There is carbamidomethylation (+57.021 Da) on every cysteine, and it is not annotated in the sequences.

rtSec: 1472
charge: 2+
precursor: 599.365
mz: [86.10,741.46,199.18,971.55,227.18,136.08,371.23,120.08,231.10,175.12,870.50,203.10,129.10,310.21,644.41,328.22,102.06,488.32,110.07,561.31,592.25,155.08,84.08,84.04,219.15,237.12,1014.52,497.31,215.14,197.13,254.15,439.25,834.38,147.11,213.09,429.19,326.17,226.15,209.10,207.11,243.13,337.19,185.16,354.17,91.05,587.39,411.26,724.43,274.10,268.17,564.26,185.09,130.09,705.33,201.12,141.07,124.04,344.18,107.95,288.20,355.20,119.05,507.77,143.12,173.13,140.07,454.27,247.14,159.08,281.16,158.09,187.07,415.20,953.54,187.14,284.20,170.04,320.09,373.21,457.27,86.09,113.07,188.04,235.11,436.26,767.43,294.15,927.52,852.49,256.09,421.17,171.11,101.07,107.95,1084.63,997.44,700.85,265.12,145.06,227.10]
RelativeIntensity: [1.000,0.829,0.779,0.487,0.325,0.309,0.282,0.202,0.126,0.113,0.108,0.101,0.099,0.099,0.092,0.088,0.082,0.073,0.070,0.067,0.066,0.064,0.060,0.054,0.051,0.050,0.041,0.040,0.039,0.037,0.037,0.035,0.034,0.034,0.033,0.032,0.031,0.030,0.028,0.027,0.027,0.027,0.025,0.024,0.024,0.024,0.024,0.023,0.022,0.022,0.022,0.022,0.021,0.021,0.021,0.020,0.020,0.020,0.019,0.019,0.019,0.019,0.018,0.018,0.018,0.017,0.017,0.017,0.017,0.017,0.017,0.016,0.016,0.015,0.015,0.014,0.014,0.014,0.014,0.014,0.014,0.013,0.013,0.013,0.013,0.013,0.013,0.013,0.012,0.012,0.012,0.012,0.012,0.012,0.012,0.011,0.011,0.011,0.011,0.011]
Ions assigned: y1 +R 175.12; y2 +I 288.20; y4 +TV 488.32; y5 +V 587.39; y6 +G 644.41; y7 +P 741.46; y7++ 371.23; y8 +E 870.50; y9 +T 971.55; y10 +I 1084.63; b2 +LI 227.18; b3 +T 328.22; b4 +E 457.27; y1-NH3 158.09; y7-NH3 724.43; y8-H2O 852.49; y9-H2O 953.54; b3-H2O 310.21; b4-H2O 439.25; a2 199.18; PG internal 155.08; VT-CO internal 173.13; IT-CO internal 187.14; IT-H2O internal 197.13; VT internal 201.12; TE-CO internal 203.10; TE-H2O internal 213.09; IT internal 215.14; EP internal 227.10; TE internal 231.10; PGV internal 254.15; ITE-H2O internal 326.17; ITE internal 344.18; PGVT internal 355.20; PGVTV internal 454.27; imm E-H2O 84.04; imm L/I 86.10; imm E 102.06
First choice: LITEPGVTVIR
Probability: 99%
Other candidates: none close
Matched intensity: 72%; Protein match: Serine protein kinase, PrkA (Cthe_1205, A3DEQ8); Measured neutral mass: 1196.715 Da; Residues the ladder does not order: T8-V9

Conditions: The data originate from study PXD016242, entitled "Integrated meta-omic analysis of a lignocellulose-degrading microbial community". Sample details: organism: SEM1b microbial consortium (Ruminiclostridium thermocellum, Coprothermobacter proteolyticus, Methanothermobacter thermautotrophicus and others); material: cells from culture; medium: spruce cellulose medium; time: 13 h. Proteolysis was carried out with trypsin. The measurements used Q Exactive as the mass spectrometer and HCD for fragmentation.